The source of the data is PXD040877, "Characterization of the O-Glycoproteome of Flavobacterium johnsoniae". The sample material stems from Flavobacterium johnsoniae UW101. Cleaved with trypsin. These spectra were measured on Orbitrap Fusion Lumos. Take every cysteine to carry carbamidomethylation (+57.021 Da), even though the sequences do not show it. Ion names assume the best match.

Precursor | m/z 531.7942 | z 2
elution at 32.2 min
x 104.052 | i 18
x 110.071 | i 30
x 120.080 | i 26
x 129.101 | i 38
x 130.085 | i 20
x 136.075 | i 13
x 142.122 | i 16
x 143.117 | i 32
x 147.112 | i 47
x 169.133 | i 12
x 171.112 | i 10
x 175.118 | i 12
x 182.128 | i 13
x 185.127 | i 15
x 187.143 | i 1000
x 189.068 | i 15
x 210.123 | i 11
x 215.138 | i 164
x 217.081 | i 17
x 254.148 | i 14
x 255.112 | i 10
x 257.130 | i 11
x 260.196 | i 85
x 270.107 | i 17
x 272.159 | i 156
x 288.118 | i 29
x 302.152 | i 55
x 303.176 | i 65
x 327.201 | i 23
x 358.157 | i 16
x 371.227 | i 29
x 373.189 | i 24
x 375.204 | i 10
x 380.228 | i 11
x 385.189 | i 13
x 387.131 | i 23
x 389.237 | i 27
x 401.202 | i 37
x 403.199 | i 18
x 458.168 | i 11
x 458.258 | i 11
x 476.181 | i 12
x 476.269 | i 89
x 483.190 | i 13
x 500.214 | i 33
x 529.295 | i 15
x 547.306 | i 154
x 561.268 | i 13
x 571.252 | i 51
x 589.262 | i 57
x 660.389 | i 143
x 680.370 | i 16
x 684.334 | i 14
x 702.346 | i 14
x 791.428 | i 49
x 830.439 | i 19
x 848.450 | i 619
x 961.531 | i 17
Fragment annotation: a2 = 187.143; y8 = 848.450; b2 = 215.138; b3 = 272.159; y5 = 547.306; y6 = 660.389; y4 = 476.269; y2 = 260.196; int. LGM = 302.152; y7 = 791.428; y1 = 147.112; y1-H2O = 129.101; int. IASE = 401.202; int. LG-CO = 143.117; y3-H2O = 371.227; int. ASE = 288.118; y3 = 389.237; int. GMIA = 373.189; y1-NH3 = 130.085; y8-H2O = 830.439; b4 = 403.199; imm. M = 104.052; y9 = 961.531; int. ASE-H2O = 270.107; int. SE = 217.081; int. GM = 189.068; int. IA = 185.127; y5-H2O = 529.295; b3-H2O = 254.148; b4-H2O = 385.189; y4-H2O = 458.258; a4 = 375.204; int. LG = 171.112
Leading candidate: TLGMIASEIK
Match confidence: 99%
Runners-up: none close
Monoisotopic mass: 1061.5791 Da
Precursor mass error: -4.9 ppm
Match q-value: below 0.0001
Source protein: Methionine aminopeptidase (map, A5FJ24)
Species: Flavobacterium johnsoniae